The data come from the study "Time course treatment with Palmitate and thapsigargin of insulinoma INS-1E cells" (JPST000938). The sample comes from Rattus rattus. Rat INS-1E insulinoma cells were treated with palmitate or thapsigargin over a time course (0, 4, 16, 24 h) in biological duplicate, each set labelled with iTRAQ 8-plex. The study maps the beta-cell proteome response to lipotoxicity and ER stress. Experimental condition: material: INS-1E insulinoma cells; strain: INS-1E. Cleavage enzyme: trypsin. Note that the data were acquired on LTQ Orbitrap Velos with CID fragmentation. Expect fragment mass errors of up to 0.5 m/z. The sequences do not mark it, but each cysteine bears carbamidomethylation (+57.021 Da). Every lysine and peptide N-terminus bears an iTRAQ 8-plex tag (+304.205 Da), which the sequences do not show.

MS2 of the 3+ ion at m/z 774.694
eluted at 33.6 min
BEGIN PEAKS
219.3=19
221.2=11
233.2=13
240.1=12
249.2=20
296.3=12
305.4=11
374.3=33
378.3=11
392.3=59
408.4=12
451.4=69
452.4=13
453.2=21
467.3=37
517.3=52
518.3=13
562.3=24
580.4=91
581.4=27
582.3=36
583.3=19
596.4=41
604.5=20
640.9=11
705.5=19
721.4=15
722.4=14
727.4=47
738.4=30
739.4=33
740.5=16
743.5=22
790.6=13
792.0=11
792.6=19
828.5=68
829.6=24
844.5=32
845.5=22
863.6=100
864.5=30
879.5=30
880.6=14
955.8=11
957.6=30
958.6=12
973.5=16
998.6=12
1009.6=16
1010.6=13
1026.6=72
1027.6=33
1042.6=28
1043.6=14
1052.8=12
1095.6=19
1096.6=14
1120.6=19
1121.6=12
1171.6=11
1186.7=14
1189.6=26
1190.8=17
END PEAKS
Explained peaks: 451.4 y1+ +K, 580.4 y2+ +E, 743.5 y3+ +M[Dioxidation], 844.5 y4+ +T, 973.5 y5+ +E, 392.3 b1+ +S, 604.5 b3+ +PD, 705.5 b4+ +T, 792.6 b5+ +S, 863.6 b6+ +A, 1026.6 b7+ +Y, 1186.7 b8+ +C, 790.6 b11++ +YET, 452.4 y1+ iso1, 581.4 y2+ iso1, 864.5 b6+ iso1, 1027.6 b7+ iso1
Leading candidate: SPDTSAYCYETM[Dioxidation]EK
ID confidence: 90%
Modified residues: dioxidation on M12; Molecular formula: C84[13C]14H152N22[15N]2O36S2; Calculated mass: 2321.0653 Da; Intensity explained: 39%; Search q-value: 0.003; Measured neutral mass: 2321.060 Da; Order not shown by the fragments: P2-D3